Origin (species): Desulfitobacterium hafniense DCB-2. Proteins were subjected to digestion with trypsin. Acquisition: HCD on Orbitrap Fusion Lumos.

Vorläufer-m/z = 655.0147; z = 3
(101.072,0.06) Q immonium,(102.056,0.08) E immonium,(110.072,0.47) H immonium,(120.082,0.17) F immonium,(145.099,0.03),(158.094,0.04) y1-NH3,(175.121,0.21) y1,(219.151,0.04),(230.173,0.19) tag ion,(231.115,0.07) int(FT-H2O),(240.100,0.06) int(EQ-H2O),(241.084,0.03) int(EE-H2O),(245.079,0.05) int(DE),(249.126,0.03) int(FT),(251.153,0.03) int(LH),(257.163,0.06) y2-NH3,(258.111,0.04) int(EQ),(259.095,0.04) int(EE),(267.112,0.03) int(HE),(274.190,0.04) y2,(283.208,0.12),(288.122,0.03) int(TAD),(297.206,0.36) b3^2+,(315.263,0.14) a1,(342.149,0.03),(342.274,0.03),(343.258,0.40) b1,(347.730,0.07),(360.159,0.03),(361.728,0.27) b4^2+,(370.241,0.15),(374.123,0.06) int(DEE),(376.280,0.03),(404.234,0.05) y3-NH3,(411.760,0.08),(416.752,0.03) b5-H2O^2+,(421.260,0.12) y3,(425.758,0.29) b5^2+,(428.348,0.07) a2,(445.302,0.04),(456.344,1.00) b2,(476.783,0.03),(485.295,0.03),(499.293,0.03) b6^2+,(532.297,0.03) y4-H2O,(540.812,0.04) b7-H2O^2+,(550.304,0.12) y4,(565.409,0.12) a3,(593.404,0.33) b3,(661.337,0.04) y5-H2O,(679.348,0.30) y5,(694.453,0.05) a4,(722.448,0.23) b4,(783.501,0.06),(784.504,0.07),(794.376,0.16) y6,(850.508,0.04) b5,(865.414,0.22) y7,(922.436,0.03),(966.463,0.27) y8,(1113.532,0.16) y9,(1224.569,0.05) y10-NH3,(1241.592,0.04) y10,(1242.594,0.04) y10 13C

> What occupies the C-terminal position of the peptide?
R = arginine.

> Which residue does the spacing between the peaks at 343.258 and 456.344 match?
The observed gap, 113.086, agrees with the residue mass of leucine or isoleucine (L/I), 113.084.

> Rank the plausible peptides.
[+229.1629]-ILHEQFTADEEFVR 99%

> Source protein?
non-specific serine/threonine protein kinase (Dhaf_3844, B8FS72), residues 39 to 52.